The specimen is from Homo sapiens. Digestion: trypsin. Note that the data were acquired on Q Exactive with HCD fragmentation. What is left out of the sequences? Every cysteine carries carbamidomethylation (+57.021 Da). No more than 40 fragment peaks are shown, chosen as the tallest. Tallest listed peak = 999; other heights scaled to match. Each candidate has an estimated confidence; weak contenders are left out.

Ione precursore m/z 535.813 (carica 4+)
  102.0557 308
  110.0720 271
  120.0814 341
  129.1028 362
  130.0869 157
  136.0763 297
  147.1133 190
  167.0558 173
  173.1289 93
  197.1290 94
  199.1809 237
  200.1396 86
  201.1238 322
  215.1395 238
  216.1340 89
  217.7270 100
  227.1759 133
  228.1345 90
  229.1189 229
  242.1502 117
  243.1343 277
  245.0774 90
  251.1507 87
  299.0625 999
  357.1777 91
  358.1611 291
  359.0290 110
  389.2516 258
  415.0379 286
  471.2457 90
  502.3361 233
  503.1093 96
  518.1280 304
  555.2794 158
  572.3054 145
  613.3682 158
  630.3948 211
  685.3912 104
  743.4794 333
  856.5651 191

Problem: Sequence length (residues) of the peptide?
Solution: 17 residues in total.

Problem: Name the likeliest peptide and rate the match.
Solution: {"SKLENLEDLEIIIQLK[GG]K": "secure"}

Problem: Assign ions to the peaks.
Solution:
| m/z | ion |
|---|---|
| 102.0557 | imm E |
| 129.1028 | y1-H2O |
| 130.0869 | y1-NH3 |
| 147.1133 | y1 |
| 216.1340 | b2 |
| 357.1777 | internal LEN |
| 358.1611 | internal LED |
| 389.2516 | y2 |
| 471.2457 | internal LEDL |
| 502.3361 | y3 |
| 555.2794 | b5-NH3 |
| 572.3054 | b5 |
| 613.3682 | y4-NH3 |
| 630.3948 | y4 |
| 685.3912 | b6 |
| 743.4794 | y5 |
| 856.5651 | y6 |

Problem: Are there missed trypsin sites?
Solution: The chain stayed uncut after K2, which makes 1.

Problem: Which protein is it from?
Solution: Ankyrin repeat domain-containing protein 1 (ANKRD1, Q15327), residues 79 to 95.